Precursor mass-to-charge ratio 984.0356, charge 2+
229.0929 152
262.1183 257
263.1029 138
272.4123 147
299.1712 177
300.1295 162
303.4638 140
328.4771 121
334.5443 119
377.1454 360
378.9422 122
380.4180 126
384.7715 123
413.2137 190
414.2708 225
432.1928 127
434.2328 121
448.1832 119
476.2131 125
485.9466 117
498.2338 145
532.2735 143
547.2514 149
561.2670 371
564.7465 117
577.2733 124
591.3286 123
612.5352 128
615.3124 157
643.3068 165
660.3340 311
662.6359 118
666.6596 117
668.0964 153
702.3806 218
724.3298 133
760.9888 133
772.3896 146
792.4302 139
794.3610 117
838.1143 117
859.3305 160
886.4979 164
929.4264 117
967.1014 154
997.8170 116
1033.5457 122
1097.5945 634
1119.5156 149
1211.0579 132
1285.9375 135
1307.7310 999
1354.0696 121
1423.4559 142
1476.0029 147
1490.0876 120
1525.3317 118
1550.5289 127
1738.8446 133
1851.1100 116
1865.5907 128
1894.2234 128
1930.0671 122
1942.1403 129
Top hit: LANFDVPLPNALGIGNDVK
ID confidence: fairly high, 90%
Runners-up: none found
PTMs: none
Chemical formula: C89H143N23O27
Theoretical neutral mass: 1966.0524 Da
Share of listed intensity explained: 35%
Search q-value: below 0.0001
From protein: Arylsulfatase (CHLRE_10g431800v5, A8IB85)
Location: 300-318
Protein's organism: Chlamydomonas reinhardtii
Neutral mass: 1966.057 Da
Order not shown by the fragments: L1-N3, F4-D5, P7-L8, P9-N10, A11-L12, G13-I14, G15-K19
Fragment ions:
b3: 299.1712
internal NFD: 377.1454
internal ANFD: 448.1832
internal NFDV: 476.2131
y5: 532.2735
b5: 561.2670
b6-NH3: 643.3068
b6: 660.3340
y7: 702.3806
y9: 886.4979
y11: 1097.5945
y13: 1307.7310

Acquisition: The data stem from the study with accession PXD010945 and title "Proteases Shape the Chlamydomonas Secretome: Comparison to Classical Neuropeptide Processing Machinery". organism=Chlamydomonas reinhardtii. Recorded for this sample: material: soluble secretome of mating gametes; extract: SDS-PAGE gel slice, tryptic digest. Digestion of the proteins employed trypsin. MS used: Orbitrap Fusion.